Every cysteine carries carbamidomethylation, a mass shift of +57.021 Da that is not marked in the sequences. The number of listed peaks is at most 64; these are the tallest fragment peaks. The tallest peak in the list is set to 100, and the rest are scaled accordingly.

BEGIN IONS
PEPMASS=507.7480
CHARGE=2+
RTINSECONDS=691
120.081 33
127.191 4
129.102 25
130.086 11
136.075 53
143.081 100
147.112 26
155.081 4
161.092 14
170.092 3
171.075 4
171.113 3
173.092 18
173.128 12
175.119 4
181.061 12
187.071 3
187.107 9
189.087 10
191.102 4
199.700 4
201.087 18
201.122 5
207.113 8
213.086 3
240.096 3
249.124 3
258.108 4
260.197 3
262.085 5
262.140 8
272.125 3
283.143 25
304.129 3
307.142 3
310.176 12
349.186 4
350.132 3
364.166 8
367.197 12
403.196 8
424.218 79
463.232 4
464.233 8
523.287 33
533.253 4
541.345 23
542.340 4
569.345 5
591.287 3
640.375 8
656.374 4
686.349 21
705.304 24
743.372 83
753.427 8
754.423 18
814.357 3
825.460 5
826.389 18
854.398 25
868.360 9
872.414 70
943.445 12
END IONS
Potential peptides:
#1 AAEGYVGGYK (99%)
PTMs: none
Formula: C46H67N11O15
Monoisotopic mass: 1013.4818 Da
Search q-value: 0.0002
Species: Stylophora pistillata
Observed mass: 1013.481 Da
Order not shown by the fragments: none
Fragment matches:
ion	m/z
y1-H2O	129.102
y1-NH3	130.086
imm Y	136.075
b2	143.081
y1	147.112
int. AE-CO	173.092
int. EG	187.071
int. AE	201.087
int. AEG-H2O	240.096
int. AEG	258.108
b3	272.125
y2	310.176
y3-H2O	349.186
int. EGY	350.132
y3	367.197
y4	424.218
y5	523.287
y6	686.349
y7	743.372
y8-H2O	854.398
y8	872.414
y9	943.445

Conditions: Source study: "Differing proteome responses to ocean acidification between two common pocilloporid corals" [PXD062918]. Sample from Stylophora pistillata. The sample: material: whole body tissue; treatment: seawater pCO2 ~480 ppm (control); time: 62 days; medium: seawater at 28 C; method: Q Exactive HF, label-free. The protease used was trypsin. Precursor fragmentation: HCD.